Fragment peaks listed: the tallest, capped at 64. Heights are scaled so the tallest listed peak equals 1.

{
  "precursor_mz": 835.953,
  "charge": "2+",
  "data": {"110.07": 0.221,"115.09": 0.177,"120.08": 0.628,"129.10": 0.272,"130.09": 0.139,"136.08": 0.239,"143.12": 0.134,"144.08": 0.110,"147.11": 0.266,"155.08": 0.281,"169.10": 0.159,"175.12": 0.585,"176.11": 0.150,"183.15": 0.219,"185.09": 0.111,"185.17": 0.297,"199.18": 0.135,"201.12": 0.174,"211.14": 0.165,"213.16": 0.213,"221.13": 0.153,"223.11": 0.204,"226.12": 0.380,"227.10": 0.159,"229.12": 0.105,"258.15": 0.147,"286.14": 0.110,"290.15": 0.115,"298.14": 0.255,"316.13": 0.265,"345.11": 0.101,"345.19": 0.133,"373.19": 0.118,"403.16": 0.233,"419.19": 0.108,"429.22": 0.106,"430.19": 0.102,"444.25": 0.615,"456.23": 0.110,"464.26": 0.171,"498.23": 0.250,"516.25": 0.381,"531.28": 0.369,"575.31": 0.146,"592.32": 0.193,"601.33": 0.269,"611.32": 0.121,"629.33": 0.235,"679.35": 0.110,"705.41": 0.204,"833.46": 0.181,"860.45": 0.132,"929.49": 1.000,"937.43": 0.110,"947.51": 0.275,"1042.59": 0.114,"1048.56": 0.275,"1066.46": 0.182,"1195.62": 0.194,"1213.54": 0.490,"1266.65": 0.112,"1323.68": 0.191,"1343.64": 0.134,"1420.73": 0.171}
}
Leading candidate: LPW[Dioxidation]SLLPSTISPAEK (0.90)
Bond coverage: 8 of 14 | Protein: SFRICE_028669 (LOC118281571, A0A2H1VCU1) | Position in protein: 88-102 | Taxon: Spodoptera frugiperda | Neutral mass: 1669.891 Da | Residues whose order the peaks leave open: L1-P2, P7-I10, P12-E14
Peak labels: {"147.11": "y1", "444.25": "y4", "531.28": "y5", "929.49": "y9", "1042.59": "y10", "211.14": "b2", "429.22": "b3", "516.25": "b4", "629.33": "b5", "129.10": "y1-H2O", "130.09": "y1-NH3", "258.15": "y2-H2O", "498.23": "b4-H2O", "611.32": "b5-H2O", "183.15": "a2", "601.33": "a5", "286.14": "int. PST", "298.14": "int. PAE", "403.16": "int. PW[Dioxidation]S", "419.19": "int. W[Dioxidation]SL"}

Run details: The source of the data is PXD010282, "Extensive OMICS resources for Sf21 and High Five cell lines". The study covers Spodoptera frugiperda and Trichoplusia ni. Digestion enzyme: trypsin. Note that fragments of known charge are reported as if singly charged.